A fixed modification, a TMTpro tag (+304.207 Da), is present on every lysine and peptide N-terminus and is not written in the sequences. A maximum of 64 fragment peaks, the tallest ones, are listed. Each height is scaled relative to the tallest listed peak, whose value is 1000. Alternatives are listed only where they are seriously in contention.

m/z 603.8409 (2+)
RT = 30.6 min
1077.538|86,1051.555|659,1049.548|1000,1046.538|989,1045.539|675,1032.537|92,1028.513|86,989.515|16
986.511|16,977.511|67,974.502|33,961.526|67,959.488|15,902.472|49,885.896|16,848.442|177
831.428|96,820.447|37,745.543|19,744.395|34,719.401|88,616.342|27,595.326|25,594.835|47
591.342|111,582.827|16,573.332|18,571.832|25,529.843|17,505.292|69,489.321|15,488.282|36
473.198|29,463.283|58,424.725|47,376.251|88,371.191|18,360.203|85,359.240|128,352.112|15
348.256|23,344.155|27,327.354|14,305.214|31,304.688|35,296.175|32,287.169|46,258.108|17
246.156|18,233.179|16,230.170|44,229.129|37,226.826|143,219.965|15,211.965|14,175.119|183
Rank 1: ASQQQ[Deamidated]LAR
Confidence in the match: near certain, 99%
Modified residues: deamidation on Q5 | Monoisotopic mass: 1205.6689 Da | Error: -1.4 ppm | Intensity explained: 24% | Source protein: ATP synthase subunit alpha (atpA, Q6MGM5) | Location: 407-414 | Protein's organism: Bdellovibrio bacteriovorus | Measured neutral mass: 1205.667 Da
Matched peaks: y1 (175.119), y2-NH3 (229.129), y2 (246.156), cleaved tag (305.214), int SQQ (344.155), a1 (348.256), y3 (359.240), int QQ[Deamidated]L (371.191), b1 (376.251), b2 (463.283), int SQQQ[Deamidated] (473.198), y4 (488.282), b3-H2O (573.332), b3 (591.342), parent-H2O++ (594.835), parent-NH3++ (595.326), y5 (616.342), b4 (719.401), y6 (744.395), a5 (820.447), y7 (831.428), b5 (848.442), b6 (961.526)

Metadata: The protein sample was treated with trypsin for digestion. Spectra from Orbitrap Fusion Lumos.